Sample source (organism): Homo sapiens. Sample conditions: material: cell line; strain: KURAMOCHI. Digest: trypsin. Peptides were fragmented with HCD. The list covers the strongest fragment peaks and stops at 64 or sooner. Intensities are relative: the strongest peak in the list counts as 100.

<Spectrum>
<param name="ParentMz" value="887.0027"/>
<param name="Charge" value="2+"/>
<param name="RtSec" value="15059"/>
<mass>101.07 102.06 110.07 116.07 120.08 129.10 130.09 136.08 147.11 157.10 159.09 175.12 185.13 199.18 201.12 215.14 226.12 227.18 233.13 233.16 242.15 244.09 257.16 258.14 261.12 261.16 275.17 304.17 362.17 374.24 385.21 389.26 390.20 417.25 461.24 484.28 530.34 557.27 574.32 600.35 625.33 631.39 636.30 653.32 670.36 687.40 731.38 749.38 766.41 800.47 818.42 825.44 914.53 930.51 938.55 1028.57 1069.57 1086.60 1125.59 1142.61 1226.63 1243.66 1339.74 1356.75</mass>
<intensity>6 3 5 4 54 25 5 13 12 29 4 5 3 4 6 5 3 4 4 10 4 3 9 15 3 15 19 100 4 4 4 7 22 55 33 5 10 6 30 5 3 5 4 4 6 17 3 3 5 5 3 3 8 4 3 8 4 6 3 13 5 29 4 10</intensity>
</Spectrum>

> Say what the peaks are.
- 101.07: immonium Q
- 120.08: immonium F
- 129.10: a1
- 130.09: y1-NH3
- 147.11: y1
- 157.10: b1
- 185.13: int LA
- 199.18: int LL-CO
- 215.14: int LT
- 227.18: int LL
- 233.16: int FL-CO
- 244.09: int DQ
- 257.16: y2-H2O
- 258.14: y2-NH3
- 261.16: int FL
- 275.17: y2
- 304.17: b2
- 374.24: int FLL
- 389.26: a3
- 390.20: y3
- 417.25: b3
- 461.24: y4
- 530.34: b4
- 574.32: y5
- 670.36: y12-NH3^2+
- 687.40: y6
- 914.53: y8
- 1028.57: y9
- 1069.57: b9-NH3
- 1086.60: b9
- 1125.59: y10-NH3
- 1142.61: y10
- 1226.63: y11-NH3
- 1243.66: y11
- 1356.75: y12

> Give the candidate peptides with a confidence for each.
[Carbamyl]-IFLLTNNNLLLADQK - confident

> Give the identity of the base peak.
m/z 304.17, ion b2, the first 2 residues (IF), charge 1+.

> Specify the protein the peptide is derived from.
Unconventional myosin-Ib (MYO1B, O43795), residues 1007 to 1021.

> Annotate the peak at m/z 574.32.
What appears at m/z 574.32 is y5, namely the last 5 residues (LADQK), charge 1+.

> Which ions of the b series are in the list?
b1, b2, b3, b4 and b9.